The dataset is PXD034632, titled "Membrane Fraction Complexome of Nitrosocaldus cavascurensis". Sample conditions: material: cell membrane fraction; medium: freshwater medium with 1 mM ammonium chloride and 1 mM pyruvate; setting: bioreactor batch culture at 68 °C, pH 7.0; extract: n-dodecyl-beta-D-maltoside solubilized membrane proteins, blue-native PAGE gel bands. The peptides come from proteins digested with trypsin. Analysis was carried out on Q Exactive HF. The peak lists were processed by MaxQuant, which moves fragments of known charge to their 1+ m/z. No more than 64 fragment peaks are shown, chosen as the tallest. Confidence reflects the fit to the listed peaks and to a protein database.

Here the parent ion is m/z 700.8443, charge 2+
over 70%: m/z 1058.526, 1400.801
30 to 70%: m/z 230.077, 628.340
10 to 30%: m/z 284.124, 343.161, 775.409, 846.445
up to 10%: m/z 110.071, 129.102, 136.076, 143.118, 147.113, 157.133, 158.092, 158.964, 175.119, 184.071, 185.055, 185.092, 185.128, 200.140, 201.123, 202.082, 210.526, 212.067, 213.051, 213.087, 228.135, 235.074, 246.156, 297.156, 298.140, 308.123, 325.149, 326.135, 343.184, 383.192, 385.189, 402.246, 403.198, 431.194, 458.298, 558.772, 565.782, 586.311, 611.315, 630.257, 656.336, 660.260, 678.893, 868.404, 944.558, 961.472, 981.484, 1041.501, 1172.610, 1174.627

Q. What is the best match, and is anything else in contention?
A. NDLPDAFPEK(+27.99)AR (probable, 90%)

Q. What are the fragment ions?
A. 175.119: y1, 246.156: y2, 402.246: y3, 628.340: y5, 775.409: y6, 846.445: y7, 961.472: y8, 1058.526: y9, 586.311: y10²⁺, 230.077: b2, 343.161: b3, 158.092: y1-NH3, 611.315: y5-NH3, 1041.501: y9-NH3, 212.067: b2-H2O, 213.051: b2-NH3, 325.149: b3-H2O, 326.135: b3-NH3, 202.082: a2, 185.092: int(PD-CO), 200.140: int(K(+27.99)A-CO), 213.087: int(PD), 228.135: int(K(+27.99)A), 284.124: int(PDA), 383.192: int(PEK(+27.99)), 431.194: int(PDAF)

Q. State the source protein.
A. NADH-quinone oxidoreductase subunit D (nuoD, A0A2K5AP99), residues 188 to 199.

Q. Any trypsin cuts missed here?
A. No, none.

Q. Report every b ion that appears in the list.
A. b2 and b3.